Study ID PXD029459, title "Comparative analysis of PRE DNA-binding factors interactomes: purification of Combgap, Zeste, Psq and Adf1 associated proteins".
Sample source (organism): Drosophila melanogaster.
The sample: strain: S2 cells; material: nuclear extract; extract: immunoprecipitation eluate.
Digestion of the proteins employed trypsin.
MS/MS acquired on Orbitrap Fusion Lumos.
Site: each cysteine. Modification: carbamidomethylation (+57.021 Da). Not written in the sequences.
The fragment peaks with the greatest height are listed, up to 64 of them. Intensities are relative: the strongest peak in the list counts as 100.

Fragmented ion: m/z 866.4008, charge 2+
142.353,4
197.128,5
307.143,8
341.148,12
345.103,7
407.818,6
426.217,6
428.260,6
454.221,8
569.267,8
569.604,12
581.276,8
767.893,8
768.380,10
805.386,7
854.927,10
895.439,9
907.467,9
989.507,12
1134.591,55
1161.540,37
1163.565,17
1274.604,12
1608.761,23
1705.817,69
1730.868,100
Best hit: DNDLLPINNDDNFGR 90%
Chemical formula: C72H110N22O28 | Precursor error: +0.6 ppm | Explained intensity: 16% | Bond coverage: 4 of 14 | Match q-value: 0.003 | Neutral mass: 1730.787 Da
Ion assignments:
m/z 345.10: b3
m/z 581.28: y10(2+)
m/z 895.44: b8
m/z 1161.54: y10
m/z 1274.60: y11